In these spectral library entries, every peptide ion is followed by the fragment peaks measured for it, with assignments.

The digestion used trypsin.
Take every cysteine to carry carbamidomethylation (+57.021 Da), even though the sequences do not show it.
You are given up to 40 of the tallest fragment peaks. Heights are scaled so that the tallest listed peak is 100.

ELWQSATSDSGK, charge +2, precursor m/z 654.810
  215.1519=4.5
  265.1030=4.2
  291.1791=4.3
  298.1270=2.8
  315.1555=9.3
  411.2129=5.0
  432.7113=4.2
  450.6878=4.6
  457.7003=2.9
  475.2246=4.4
  493.2205=3.5 (y5)
  502.7350=4.2
  516.7211=12.6
  517.2302=7.4
  533.7415=4.6 (y10 2+)
  533.7560=3.7
  539.2604=12.6 (b4-H2O)
  558.2872=3.7
  594.2727=25.8 (y6)
  627.3569=3.0
  634.2733=2.9
  665.3112=49.7 (y7)
  734.3004=2.8
  744.4091=5.4
  752.3428=100.0 (y8)
  754.2601=3.4
  759.2919=3.3
  776.3217=4.2
  779.3547=3.5
  801.3968=3.6
  820.3951=3.0
  849.4102=4.7
  862.3644=3.2
  863.3790=64.6 (y9-NH3)
  880.4081=25.5 (y9)
  881.3804=3.4
  1012.4855=4.1
  1031.4491=5.2
  1049.4420=4.5 (y10-NH3)
  1066.4740=24.8 (y10)
Certainty: 99%

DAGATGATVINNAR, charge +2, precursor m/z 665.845
  199.1926=7.5
  224.7408=9.0
  244.1033=12.0
  269.1330=6.6
  327.1337=7.0
  346.1534=5.6
  357.1765=8.1
  386.1723=10.9
  408.2277=5.3
  423.7201=5.8
  473.1973=6.6 (b6)
  474.2432=14.1 (y4)
  483.2637=6.9
  526.2292=7.9 (b7-H2O)
  535.7931=7.8
  587.3268=75.0 (y5)
  600.3080=7.1
  609.2737=14.2
  613.3200=7.6
  621.2893=5.6
  627.2760=18.3 (b8-H2O)
  635.3378=6.4
  647.8257=6.3
  649.3279=5.7
  686.3912=51.4 (y6)
  708.3240=7.8
  726.3388=12.7 (b9-H2O)
  747.4175=5.8
  770.4175=7.9 (y7-NH3)
  787.4408=69.1 (y7)
  858.4778=24.2 (y8)
  859.4827=28.3
  915.4650=5.9
  915.5018=95.5 (y9)
  998.5311=19.3 (y10-H2O)
  1016.5481=100.0 (y10)
  1016.5884=7.6
  1019.5557=9.1
  1127.5737=7.3 (y12-NH3)
  1144.5924=10.7 (y12)
Certainty: 99%

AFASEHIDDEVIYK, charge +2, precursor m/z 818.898
  310.1831=2.8
  424.2710=1.2
  615.2932=1.4 (a6)
  643.2825=1.9 (b6)
  651.3720=1.9 (y5)
  674.8157=1.2
  756.3727=2.8 (b7)
  783.8854=1.8
  871.4027=1.2 (b8)
  881.4279=3.1 (y7)
  985.4334=1.5
  994.5148=2.4 (y8)
  996.4301=1.1
  1115.4634=3.9 (b10)
  1131.5634=1.1 (y9)
  1214.5319=2.1 (b11)
  1327.6189=1.3 (b12)
  1328.6194=2.0 (b12 13C)
  1417.6555=2.0
  1418.6892=3.5 (y12)
  1636.7908=100.0 (prec)
  1636.8583=3.1
Certainty: 99%